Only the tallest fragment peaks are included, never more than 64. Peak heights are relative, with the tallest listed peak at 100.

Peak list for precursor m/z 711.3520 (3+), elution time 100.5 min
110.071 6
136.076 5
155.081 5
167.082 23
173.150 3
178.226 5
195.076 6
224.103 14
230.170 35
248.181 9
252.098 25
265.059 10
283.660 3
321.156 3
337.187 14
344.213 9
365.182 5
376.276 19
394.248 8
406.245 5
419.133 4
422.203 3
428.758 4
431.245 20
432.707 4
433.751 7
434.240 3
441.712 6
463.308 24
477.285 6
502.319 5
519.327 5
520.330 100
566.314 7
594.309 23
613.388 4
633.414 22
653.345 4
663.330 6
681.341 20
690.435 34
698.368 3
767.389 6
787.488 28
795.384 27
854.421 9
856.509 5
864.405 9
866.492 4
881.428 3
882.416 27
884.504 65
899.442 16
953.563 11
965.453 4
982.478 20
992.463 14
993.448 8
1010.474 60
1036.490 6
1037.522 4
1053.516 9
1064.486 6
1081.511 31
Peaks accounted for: 376.276 (y(1) +K[+229.1629]) | 463.308 (y(2) +S) | 520.330 (y(3) +G) | 633.414 (y(4) +L) | 690.435 (y(5) +G) | 787.488 (y(6) +P) | 394.248 (y(6)^2) | 344.213 (b(1) +[+229.1629]-N) | 431.245 (b(2) +S) | 594.309 (b(3) +Y) | 681.341 (b(4) +S) | 795.384 (b(5) +N) | 882.416 (b(6) +S) | 1010.474 (b(7) +Q) | 1081.511 (b(8) +A) | 502.319 (y(3)-18) | 856.509 (y(7)-98) | 428.758 (y(7)-98^2) | 953.563 (y(8)-98) | 477.285 (y(8)-98^2) | 663.330 (b(4)-18) | 864.405 (b(6)-18) | 992.463 (b(7)-18) | 993.448 (b(7)-17) | 1064.486 (b(8)-17) | 566.314 (a(3)) | 653.345 (a(4)) | 767.389 (a(5)) | 854.421 (a(6)) | 982.478 (a(7)) | 1053.516 (a(8)) | 155.081 (PG internal) | 265.059 (PS[+79.9663] internal) | 419.133 (PS[+79.9663]PG internal) | 136.076 (Y immonium) | 230.170 (cleaved tag)
Best hit: [+229.1629]-NSYSNSQAPS[+79.9663]PGLGSK[+229.1629] [almost certain, 99%]
Mods: a TMT 6/10/11-plex tag on the N-terminus, phosphorylation on S10 and a TMT 6/10/11-plex tag on K16 | Precursor error: -0.5 ppm | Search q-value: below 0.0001

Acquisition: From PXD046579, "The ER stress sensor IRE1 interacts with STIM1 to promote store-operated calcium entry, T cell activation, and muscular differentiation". Organism of origin: Mus musculus. Proteins were proteolysed with trypsin. Instrument used: Orbitrap Fusion Lumos. Fragmentation used: HCD.